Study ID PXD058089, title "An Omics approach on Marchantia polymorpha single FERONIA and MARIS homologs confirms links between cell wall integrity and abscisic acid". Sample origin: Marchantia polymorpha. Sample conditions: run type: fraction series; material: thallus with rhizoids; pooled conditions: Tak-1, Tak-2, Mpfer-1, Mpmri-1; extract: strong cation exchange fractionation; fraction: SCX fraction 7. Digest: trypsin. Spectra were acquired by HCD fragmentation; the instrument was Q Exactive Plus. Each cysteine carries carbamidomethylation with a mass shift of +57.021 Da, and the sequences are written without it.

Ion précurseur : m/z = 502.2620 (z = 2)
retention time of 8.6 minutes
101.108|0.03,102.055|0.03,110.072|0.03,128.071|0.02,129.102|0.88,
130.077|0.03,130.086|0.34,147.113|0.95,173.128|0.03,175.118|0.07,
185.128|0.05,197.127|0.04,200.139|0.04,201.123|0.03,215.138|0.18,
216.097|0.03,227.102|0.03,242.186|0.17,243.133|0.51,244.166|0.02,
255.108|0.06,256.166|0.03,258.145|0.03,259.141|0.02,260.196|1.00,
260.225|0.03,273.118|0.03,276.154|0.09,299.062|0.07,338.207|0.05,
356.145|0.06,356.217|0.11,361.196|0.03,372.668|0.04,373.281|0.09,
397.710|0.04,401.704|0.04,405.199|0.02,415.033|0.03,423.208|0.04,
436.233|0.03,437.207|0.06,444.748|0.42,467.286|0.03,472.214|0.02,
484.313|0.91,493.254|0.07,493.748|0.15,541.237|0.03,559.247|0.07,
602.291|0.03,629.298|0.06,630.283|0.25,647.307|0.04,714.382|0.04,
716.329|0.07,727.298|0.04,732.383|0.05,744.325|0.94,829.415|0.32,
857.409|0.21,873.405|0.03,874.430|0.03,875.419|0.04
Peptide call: DREASANIK
Confidence: secure
Other possibilities: -
Modified residues: none
Chemical formula: C40H70N14O16
Intensity explained: 67%
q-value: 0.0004
Precursor neutral mass: 1002.509 Da
Interpreted peaks: 147.113 -> y1 +K | 260.196 -> y2 +I | 732.383 -> y7 | 444.748 -> y8^2+ +R | 472.214 -> b4 | 559.247 -> b5 +S | 630.283 -> b6 +A | 744.325 -> b7 +N | 372.668 -> b7^2+ | 857.409 -> b8 +I | 129.102 -> y1-18 | 130.086 -> y1-17 | 242.186 -> y2-18 | 258.145 -> y5-17^2+ | 714.382 -> y7-18 | 436.233 -> y8-17^2+ | 255.108 -> b2-17 | 541.237 -> b5-18 | 727.298 -> b7-17 | 602.291 -> a6 | 716.329 -> a7 | 829.415 -> a8 | 493.254 -> prec-18^2+ | 493.748 -> prec-17^2+ | 273.118 -> int(SAN) | 101.108 -> imm. K | 102.055 -> imm. E